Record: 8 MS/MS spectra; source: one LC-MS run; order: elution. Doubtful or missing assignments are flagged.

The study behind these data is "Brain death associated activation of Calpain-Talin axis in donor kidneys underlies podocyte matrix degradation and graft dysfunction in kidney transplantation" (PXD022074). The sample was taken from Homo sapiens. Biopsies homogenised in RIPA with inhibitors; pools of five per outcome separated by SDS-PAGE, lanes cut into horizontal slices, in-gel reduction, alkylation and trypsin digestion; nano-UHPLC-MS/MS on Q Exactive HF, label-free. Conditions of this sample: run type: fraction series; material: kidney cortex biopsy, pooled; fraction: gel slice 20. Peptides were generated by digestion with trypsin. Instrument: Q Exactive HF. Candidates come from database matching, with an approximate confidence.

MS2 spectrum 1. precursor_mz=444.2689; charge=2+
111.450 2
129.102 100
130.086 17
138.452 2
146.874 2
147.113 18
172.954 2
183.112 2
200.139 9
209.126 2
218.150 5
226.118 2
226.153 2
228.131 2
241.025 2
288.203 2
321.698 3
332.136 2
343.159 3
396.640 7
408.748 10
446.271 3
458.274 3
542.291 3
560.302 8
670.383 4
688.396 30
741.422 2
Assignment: AKKDNLAK
P(correct): 90%
Molecular formula: C38H70N12O12
Calculated monoisotopic mass: 886.5236 Da
Matched intensity: 86%
Precursor neutral mass: 886.523 Da
Interpreted peaks: y1 147.113; y2 218.150; y5 560.302; y6 688.396; y7(2+) 408.748; b2 200.139; b6 670.383; b7 741.422; y1-H2O 129.102; y1-NH3 130.086; y5-H2O 542.291; b2-NH3 183.112; int(NL) 228.131; int(DNL) 343.159

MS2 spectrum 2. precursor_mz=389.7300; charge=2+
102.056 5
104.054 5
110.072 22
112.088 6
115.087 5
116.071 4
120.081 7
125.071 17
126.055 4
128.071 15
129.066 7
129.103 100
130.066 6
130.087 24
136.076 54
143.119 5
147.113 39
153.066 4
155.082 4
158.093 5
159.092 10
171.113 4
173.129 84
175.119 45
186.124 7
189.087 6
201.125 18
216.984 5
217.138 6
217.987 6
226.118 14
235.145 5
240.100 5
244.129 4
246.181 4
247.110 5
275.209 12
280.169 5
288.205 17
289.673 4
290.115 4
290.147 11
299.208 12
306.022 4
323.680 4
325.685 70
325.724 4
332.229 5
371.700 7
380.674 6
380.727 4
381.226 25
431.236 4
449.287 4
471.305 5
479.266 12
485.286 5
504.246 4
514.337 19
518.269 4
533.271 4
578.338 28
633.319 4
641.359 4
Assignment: SLVM(+15.99)GKK
P(correct): 98%
Molecular formula: C33H63N9O10S
Calculated monoisotopic mass: 777.4419 Da
Matched intensity: 42%
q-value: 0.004
Precursor neutral mass: 777.445 Da
Interpreted peaks: y1 147.113; y2 275.209; y3 332.229; y4 479.266; y5 578.338; y5(2+) 289.673; b2 201.125; b5 504.246; y1-H2O 129.103; y1-NH3 130.087; y5-CH4SO 514.337; a2 173.129; p-H2O(2+) 380.727; M immonium 104.054

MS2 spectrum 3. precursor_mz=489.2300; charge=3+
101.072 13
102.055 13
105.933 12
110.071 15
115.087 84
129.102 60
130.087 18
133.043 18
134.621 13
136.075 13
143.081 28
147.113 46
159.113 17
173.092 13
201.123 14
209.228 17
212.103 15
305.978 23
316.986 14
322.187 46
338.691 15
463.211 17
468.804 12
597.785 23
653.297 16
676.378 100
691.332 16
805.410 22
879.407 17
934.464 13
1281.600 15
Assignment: AAETC(+57.02)QEPKEFR
P(correct): 90%
Molecular formula: C61H96N18O22S
Calculated monoisotopic mass: 1464.6667 Da
Matched intensity: 50%
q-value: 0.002
Precursor neutral mass: 1464.668 Da
Interpreted peaks: y2 322.187; y5 676.378; y5(2+) 338.691; y6 805.410; y9(2+) 597.785; b2 143.081; y10-H2O(2+) 653.297; a2 115.087; Q immonium 101.072; E immonium 102.055; C(cam) immonium 133.043

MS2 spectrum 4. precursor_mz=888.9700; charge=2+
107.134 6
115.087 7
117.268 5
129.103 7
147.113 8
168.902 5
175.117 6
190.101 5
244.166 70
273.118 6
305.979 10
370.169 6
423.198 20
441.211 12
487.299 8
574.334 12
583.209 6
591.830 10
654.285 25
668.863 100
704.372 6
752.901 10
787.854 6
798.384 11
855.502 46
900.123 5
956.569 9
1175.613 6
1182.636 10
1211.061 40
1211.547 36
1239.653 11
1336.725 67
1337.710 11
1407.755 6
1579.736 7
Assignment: AGGSPAPGPETPAISPSKR
P(correct): 99%
Molecular formula: C76H125N23O26
Calculated monoisotopic mass: 1775.9166 Da
Matched intensity: 56%
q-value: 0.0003
Precursor neutral mass: 1775.925 Da
Interpreted peaks: y1 175.117; y4 487.299; y5 574.334; y8 855.502; y9 956.569; y11 1182.636; y11(2+) 591.830; y12 1239.653; y13 1336.725; y13(2+) 668.863; y14 1407.755; y14(2+) 704.372; y15(2+) 752.901; b4 273.118; b5 370.169; b6 441.211; b6-H2O 423.198

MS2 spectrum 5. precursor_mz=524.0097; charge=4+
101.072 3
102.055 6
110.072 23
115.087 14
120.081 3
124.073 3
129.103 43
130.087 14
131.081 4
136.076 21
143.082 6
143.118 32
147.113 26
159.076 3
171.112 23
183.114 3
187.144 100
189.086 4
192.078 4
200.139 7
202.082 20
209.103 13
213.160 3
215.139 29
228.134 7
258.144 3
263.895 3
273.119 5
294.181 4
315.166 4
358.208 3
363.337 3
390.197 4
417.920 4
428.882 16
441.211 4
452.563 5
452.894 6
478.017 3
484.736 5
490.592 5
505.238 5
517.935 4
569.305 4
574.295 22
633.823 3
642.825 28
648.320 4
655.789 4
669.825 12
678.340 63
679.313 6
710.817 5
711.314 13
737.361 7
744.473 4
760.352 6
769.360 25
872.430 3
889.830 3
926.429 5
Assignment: VAASNIVQMKDDHDKM(+15.99)FK
P(correct): 85%
Molecular formula: C89H145N25O29S2
Calculated monoisotopic mass: 2092.0081 Da
Matched intensity: 34%
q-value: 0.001
Precursor neutral mass: 2092.010 Da
Interpreted peaks: y1 147.113; y2 294.181; y3 441.211; y4 569.305; y10(2+) 655.789; y12(2+) 769.360; y15(2+) 926.429; b2 171.112; y1-H2O 129.103; y1-NH3 130.087; y11-H2O(2+) 710.817; y11-NH3(2+) 711.314; y12-H2O(2+) 760.352; a2 143.118; int(ASN) 273.119; int(SNI) 315.166; Q immonium 101.072; H immonium 110.072; F immonium 120.081

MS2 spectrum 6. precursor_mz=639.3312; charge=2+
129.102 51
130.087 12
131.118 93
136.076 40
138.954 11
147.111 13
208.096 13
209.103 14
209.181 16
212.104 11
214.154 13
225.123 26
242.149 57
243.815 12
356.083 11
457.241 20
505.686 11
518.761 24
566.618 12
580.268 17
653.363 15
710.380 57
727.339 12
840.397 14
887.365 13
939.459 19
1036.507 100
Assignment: IQPNDGPVFYK
P(correct): 99%
Molecular formula: C60H88N14O17
Calculated monoisotopic mass: 1276.6452 Da
Matched intensity: 67%
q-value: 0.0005
Precursor neutral mass: 1276.648 Da
Interpreted peaks: y1 147.111; y3 457.241; y5 653.363; y6 710.380; y8 939.459; y9 1036.507; y9(2+) 518.761; b2 242.149; y1-H2O 129.102; y1-NH3 130.087; b2-NH3 225.123; a2 214.154; int(PN) 212.104; int(PNDGPV) 580.268; Y immonium 136.076

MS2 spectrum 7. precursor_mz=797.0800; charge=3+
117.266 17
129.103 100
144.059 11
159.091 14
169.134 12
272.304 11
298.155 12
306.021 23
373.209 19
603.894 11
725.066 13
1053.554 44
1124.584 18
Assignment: KWYTMLANEKAPVEGIGQPEK
P(correct): 60%
Precursor neutral mass: 2388.218 Da
Interpreted peaks: y3 373.209; y10 1053.554; y11 1124.584; y1-H2O 129.103; b2-NH3 298.155; W immonium 159.091

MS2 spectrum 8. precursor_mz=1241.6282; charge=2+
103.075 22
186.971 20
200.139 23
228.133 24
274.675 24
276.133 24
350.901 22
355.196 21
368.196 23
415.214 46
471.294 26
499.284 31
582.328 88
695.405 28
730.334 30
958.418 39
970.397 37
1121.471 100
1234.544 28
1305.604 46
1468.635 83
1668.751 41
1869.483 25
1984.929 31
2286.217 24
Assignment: GGLTGLTLTSLYALYNNWEHMK
P(correct): 90%
Molecular formula: C113H172N28O33S
Calculated monoisotopic mass: 2481.2362 Da
Matched intensity: 63%
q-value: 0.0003
Precursor neutral mass: 2481.242 Da
Interpreted peaks: y3 415.214; y5 730.334; y7 958.418; y8 1121.471; y9 1234.544; y10 1305.604; y13 1668.751; b3 228.133; b6 499.284; b5-H2O 368.196; b7-H2O 582.328; b8-H2O 695.405; a3 200.139; a6 471.294